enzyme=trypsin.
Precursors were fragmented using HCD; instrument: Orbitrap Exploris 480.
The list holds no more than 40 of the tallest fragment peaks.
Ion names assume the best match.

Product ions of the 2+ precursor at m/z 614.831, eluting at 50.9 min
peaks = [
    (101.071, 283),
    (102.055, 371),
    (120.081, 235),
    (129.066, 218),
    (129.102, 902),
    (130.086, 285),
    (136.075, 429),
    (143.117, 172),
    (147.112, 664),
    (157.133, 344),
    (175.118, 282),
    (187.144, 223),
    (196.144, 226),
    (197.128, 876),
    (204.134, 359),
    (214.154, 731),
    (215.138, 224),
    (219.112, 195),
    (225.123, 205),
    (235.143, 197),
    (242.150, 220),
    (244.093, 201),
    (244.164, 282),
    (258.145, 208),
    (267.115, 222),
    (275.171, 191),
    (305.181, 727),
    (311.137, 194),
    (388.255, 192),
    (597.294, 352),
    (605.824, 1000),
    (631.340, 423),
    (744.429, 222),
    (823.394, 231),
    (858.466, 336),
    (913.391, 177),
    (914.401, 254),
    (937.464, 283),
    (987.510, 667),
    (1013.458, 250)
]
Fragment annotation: 147.112: y1 | 275.171: y2 | 388.255: y3 | 631.340: y5 | 744.429: y6 | 858.466: y7 | 987.510: y8 | 242.150: b2 | 129.102: y1-H2O | 130.086: y1-NH3 | 258.145: y2-NH3 | 225.123: b2-NH3 | 823.394: b7-H2O | 937.464: b8-NH3 | 101.071: a1 | 214.154: a2 | 605.824: precursor-H2O^2+ | 244.093: int. EN | 102.055: immonium E
Proposed sequence: QIENLNELQK
Estimated confidence: 99%
PTMs: none; Elemental formula: C52H89N15O19; Monoisotopic mass: 1227.6459 Da; Intensity explained: 54%; Cleavages seen: 7 of 9; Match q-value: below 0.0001; Measured neutral mass: 1227.647 Da; Residues whose order the peaks leave open: Q1-I2, N6-E7